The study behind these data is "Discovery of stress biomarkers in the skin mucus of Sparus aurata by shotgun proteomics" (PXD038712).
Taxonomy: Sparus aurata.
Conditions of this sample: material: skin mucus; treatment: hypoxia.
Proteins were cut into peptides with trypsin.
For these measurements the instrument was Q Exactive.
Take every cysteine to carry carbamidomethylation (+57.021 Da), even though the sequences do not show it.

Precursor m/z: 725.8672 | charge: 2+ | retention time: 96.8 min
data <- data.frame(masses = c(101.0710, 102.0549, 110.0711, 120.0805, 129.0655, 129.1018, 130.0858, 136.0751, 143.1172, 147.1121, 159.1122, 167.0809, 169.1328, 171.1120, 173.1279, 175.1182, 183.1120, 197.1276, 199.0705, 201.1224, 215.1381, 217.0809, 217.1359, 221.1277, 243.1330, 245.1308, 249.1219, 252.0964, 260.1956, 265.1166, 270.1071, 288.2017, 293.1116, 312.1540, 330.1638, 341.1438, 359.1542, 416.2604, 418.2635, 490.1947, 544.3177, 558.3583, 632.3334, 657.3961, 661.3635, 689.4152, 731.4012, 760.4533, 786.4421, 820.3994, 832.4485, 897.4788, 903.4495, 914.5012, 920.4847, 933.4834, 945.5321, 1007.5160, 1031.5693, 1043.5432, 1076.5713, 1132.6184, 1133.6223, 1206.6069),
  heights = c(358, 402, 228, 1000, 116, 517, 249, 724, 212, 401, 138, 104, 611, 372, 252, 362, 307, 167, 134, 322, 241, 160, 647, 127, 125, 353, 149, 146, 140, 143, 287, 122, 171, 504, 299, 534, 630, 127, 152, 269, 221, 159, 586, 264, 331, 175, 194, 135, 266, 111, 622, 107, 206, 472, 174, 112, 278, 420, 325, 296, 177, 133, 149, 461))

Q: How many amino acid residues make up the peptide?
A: The peptide is 11 residues long.

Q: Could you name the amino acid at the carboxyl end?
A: Arginine, symbol R.

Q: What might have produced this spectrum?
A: LMYEQELQQLR [90%]

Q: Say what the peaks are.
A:
ion	m/z
imm Q	101.07
imm E	102.05
imm Y	136.08
y1	175.12
a2	217.14
b2	245.13
y2	288.20
y3	416.26
y4	544.32
y5	657.40
y6	786.44
y7-NH3	897.48
y7	914.50
y8	1043.54
y9	1206.61
Another precursor seems to contribute: LSEISCASLASALK/2 at m/z 725.39, with y1 147.11, b2 201.12, y2 260.20, b3 330.16, y4 418.26, y7 689.42, y8 760.45, y9 920.48, y10 1007.52